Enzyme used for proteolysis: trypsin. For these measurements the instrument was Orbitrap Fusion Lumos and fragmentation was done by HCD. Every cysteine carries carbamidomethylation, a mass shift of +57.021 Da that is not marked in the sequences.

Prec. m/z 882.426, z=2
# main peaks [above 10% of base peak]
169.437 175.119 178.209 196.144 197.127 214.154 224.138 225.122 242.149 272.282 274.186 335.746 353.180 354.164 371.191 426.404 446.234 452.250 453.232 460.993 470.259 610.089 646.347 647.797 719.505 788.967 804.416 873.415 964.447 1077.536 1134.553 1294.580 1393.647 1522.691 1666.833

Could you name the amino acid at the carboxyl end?
Residue: arginine (R).

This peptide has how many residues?
Residues: 16.

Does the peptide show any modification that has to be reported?
No modifications to list.

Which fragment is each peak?
* 274.19 = y2
* 964.45 = y9
* 873.42 = parent-H2O 2+
* 1294.58 = y12
* 1134.55 = y11
* 804.42 = y8
* 371.19 = b3
* 354.16 = b3-NH3
* 242.15 = b2
* 214.15 = a2
* 1393.65 = y13
* 452.25 = b4-H2O
* 453.23 = b4-NH3
* 446.23 = y4
* 1522.69 = y14
* 646.35 = y6
* 353.18 = b3-H2O
* 175.12 = y1
* 647.80 = y12 2+
* 1077.54 = y10
* 470.26 = b4
* 225.12 = b2-NH3
* 224.14 = b2-H2O

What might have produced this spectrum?
1. QLEVCGICGTTVGDVR (99%)